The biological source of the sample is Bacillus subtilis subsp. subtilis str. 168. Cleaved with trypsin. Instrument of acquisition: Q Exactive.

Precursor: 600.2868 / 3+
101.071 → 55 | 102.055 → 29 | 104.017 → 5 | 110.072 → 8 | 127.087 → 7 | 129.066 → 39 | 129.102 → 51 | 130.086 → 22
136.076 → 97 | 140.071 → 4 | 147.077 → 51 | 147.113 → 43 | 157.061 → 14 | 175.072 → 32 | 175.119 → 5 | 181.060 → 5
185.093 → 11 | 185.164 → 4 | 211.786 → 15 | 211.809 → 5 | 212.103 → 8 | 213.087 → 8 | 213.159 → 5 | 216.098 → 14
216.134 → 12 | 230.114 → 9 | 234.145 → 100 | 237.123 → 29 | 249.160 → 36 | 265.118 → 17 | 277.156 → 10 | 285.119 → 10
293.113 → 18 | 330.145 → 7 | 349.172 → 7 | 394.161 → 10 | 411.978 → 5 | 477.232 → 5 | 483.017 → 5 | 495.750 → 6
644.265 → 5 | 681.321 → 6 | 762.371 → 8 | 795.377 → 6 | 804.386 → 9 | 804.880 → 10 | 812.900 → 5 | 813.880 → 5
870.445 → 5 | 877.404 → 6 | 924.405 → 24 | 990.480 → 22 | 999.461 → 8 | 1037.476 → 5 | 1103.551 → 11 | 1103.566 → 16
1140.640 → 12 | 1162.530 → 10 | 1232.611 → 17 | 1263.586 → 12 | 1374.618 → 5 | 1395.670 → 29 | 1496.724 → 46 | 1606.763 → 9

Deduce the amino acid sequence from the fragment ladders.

Given a precursor m/z of 600.2868 and a charge of 3+, the neutral mass equals 1797.839 Da.

y ladder as read from the C-terminus, with water plus a proton (19.018) as the base:
y1 147.113: +128.095 = K
y2 234.145: +87.032 = S
y3 349.172: +115.027 = D
y4 477.232: +128.060 = Q
y6 762.371: +285.139 = possibly E + R, or V + W
y7 877.404: +115.033 = D
y8 990.480: +113.076 = L/I
y9 1103.566: +113.086 = L/I
y10 1232.611: +129.045 = E
y11 1395.670: +163.059 = Y
y12 1496.724: +101.054 = T
Spacing between the final y ion and MH+: 302.12 = an unassigned stretch

b-ion series, N-terminus onward, starting at 1.007 (a proton):
b2 175.072: +174.065 = possibly A + C, or S + S
b? 1037.476: +862.404 = an unassigned stretch

The complement of y 1496.724 lies 128.06 from b 175.072: Q

Combined: <174.065>QTYELLD<285.139>QDSK. These steps give only the mass of each gap. Any L could be I.

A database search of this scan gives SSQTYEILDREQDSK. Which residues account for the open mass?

- SS: calculated 174.064, observed 174.065
- RE: calculated 285.144, observed 285.139
The peptide's calculated mass is 1797.838 Da.

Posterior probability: 0.99
Peak identities: y2 at 234.145, immonium Y at 136.076, immonium Q at 101.071, y1-H2O at 129.102, a2 at 147.077, y12 at 1496.724, y1 at 147.113, b2 at 175.072, internal TY-CO at 237.123, immonium E at 102.055, y11 at 1395.670, y1-NH3 at 130.086, y8 at 990.480, internal YE at 293.113, internal TY at 265.118, y10 at 1232.611, y9 at 1103.566, internal SQ at 216.098, b2-H2O at 157.061, y2-H2O at 216.134, internal TYE at 394.161, b3-H2O at 285.119, y13-NH3++ iso1 at 804.880, y13-NH3++ at 804.386, y4-H2O++ at 230.114, y13-H2O at 1606.763, y6 at 762.371, y3 at 349.172, y7 at 877.404, y8++ at 495.750, y4 at 477.232, y13++ at 812.900, b9 at 1037.476